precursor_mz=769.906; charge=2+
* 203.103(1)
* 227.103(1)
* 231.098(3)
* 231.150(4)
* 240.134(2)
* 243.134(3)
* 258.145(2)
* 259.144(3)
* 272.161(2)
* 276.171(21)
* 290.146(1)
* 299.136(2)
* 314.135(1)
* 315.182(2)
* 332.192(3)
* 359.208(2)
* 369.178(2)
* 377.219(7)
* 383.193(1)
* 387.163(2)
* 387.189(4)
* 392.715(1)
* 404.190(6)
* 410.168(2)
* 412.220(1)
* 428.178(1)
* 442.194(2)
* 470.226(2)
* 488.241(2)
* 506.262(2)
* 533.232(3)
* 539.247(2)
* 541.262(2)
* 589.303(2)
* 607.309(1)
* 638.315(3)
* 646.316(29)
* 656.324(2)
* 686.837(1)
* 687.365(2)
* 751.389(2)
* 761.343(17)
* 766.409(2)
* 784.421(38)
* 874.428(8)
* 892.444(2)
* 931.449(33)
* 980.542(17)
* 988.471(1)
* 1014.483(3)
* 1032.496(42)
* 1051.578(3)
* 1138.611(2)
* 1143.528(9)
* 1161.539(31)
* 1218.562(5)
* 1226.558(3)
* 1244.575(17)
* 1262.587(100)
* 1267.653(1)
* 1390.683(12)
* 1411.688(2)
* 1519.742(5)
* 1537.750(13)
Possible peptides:
1. SAIESAPVPPSEQVK (99%)
Mods: none; Monoisotopic mass: 1537.7988 Da; Explained intensity: 16%; Bond coverage: 7 of 14; Protein's organism: Saccharomyces cerevisiae; Order taken from the database: S1-I3, P10-K15
Interpreted peaks:
272.161 b3
383.193 b4-H2O
392.715 y7 2+
470.226 b5-H2O
541.262 b6-H2O
638.315 b7-H2O
656.324 b7
687.365 y6
766.409 y7-H2O
784.421 y7
980.542 y9
1051.578 y10
1138.611 y11
1267.653 y12

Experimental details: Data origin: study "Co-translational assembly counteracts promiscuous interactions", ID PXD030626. Organism: Saccharomyces cerevisiae. Sample conditions: material: affinity pull-down eluate. Proteins were proteolysed with trypsin. Mass spectrometer used: Orbitrap Fusion Lumos. Note that fragments of known charge are reported as if singly charged.